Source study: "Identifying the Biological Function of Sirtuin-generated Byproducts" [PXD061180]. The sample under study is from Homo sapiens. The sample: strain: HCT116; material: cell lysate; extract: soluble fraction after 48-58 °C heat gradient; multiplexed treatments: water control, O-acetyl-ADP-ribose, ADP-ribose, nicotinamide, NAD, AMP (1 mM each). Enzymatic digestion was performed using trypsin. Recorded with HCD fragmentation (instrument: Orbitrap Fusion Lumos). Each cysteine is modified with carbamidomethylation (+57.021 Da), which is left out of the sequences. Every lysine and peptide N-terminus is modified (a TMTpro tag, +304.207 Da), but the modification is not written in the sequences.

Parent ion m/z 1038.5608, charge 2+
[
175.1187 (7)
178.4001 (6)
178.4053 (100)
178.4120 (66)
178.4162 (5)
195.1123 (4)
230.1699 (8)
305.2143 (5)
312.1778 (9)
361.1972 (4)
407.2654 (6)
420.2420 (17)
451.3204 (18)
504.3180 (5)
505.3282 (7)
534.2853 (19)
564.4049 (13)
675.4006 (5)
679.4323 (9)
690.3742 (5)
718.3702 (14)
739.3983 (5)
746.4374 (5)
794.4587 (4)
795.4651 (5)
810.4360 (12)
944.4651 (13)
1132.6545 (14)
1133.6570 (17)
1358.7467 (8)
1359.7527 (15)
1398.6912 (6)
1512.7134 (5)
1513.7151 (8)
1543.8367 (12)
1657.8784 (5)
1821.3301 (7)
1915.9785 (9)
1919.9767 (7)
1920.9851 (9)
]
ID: DNPSPEPQLDDIK (confidence 99%)
Modified residues: only the fixed ones
Formula: C78[13C]14H148N18[15N]4O31
Monoisotopic mass: 2075.1032 Da
Precursor error: +1.9 ppm
Matched intensity: 34%
Bond coverage: 8 of 12
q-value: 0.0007
Source protein: ELL-associated factor 1 (EAF1, Q96JC9)
Residues whose order the peaks leave open: P3-S4, P5-E6, P7-L9
Fragment ions: 305.21 intact tag, 420.24 b1, 451.32 y1, 534.29 b2, 564.40 y2, 679.43 y3, 690.37 a4, 718.37 b4, 794.46 y4, 944.47 b6, 1132.65 y7, 1133.66 y7 isotope, 1358.75 y9, 1512.71 b11, 1513.72 b11 isotope